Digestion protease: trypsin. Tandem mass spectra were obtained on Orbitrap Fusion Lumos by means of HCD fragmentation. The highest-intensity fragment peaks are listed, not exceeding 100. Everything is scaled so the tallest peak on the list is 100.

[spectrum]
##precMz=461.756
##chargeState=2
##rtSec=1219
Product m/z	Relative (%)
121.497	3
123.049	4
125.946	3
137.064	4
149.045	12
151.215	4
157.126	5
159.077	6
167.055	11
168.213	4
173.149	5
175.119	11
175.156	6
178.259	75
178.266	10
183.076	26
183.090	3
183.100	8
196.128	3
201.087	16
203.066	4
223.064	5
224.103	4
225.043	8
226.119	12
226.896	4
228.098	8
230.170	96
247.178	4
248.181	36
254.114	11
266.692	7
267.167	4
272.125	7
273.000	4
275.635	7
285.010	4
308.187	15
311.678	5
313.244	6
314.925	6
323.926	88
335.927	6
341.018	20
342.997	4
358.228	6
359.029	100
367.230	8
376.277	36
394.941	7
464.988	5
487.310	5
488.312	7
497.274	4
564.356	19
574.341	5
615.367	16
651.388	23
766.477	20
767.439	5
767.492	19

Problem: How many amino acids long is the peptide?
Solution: The peptide is 7 residues long.

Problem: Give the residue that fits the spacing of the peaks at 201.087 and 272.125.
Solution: Spacing 71.038 -> alanine (A), residue mass 71.037.

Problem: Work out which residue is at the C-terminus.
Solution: Lysine, i.e. K.

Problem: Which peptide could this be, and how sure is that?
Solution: (ac)-ASASTSK(tmt)
Reliability: 95%
Alternative assignments: none close

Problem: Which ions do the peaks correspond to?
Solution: 183.076 is b2-H2O, 201.087 is b2, 230.170 is cleaved tag, 254.114 is b3-H2O, 272.125 is b3, 376.277 is y1, 564.356 is y3, 651.388 is y4